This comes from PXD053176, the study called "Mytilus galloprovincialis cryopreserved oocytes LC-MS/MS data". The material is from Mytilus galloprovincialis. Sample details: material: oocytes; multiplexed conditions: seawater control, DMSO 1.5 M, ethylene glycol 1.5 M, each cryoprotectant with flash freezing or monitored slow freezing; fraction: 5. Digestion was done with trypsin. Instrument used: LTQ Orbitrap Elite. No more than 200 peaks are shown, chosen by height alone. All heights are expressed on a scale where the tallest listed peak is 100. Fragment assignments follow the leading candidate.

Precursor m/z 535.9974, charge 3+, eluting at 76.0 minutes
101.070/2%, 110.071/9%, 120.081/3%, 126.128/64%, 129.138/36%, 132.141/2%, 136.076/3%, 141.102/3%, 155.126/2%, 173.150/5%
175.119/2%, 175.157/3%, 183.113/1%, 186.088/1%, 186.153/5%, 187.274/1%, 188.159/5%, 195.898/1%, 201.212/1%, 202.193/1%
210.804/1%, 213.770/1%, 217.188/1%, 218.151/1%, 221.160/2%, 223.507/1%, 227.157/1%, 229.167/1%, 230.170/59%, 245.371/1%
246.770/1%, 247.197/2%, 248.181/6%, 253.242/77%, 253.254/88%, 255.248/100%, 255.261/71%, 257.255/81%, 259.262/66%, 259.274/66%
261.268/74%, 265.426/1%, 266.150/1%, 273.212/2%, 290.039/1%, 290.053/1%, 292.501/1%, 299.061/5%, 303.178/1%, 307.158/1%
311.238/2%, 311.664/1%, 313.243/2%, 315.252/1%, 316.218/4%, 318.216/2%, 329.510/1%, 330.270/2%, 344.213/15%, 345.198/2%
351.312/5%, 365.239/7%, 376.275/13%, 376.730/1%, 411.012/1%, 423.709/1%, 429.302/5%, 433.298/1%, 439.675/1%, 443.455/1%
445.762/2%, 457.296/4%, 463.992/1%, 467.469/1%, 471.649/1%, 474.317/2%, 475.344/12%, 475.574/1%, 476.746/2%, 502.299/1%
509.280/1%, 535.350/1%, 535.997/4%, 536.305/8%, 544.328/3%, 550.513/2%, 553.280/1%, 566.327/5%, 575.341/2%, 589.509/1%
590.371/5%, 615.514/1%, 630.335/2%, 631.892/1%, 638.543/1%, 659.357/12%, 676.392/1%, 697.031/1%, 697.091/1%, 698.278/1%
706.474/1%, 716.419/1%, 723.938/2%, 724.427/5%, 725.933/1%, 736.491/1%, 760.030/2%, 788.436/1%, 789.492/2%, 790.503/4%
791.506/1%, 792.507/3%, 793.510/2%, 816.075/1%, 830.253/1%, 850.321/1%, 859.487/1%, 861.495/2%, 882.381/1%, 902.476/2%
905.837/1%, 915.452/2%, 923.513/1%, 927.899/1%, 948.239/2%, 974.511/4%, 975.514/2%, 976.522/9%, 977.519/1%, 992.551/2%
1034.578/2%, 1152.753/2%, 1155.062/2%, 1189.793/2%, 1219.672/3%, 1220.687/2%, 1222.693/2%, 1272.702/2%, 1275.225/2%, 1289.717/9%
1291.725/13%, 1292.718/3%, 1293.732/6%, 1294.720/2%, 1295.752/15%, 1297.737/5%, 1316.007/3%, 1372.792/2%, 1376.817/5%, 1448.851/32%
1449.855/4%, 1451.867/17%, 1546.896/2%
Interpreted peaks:
126.128	reporter
129.138	reporter
230.170	whole tag
316.218	a1
344.213	b1
376.275	y1
429.302	a2
457.296	b2
474.317	y4 2+
475.344	y2
535.997	parent 3+
544.328	b3
566.327	b6 2+
575.341	y6 2+
590.371	y3
631.892	y7 2+
659.357	b4
What it could be: {"[+229.1629]-NLSDK[+229.1629]DVK[+229.1629]": "highly likely, 90%"}
Mods: a TMT 6/10/11-plex tag on the N-terminus, a TMT 6/10/11-plex tag on K5 and a TMT 6/10/11-plex tag on K8; Bond coverage: 7 of 7; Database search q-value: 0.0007; Protein match: Sulfotransferase domain-containing protein (MGAL_10B054667, A0A8B6D0X7); Location: 142-149; Species: Mytilus galloprovincialis; Stretches of unproven order: none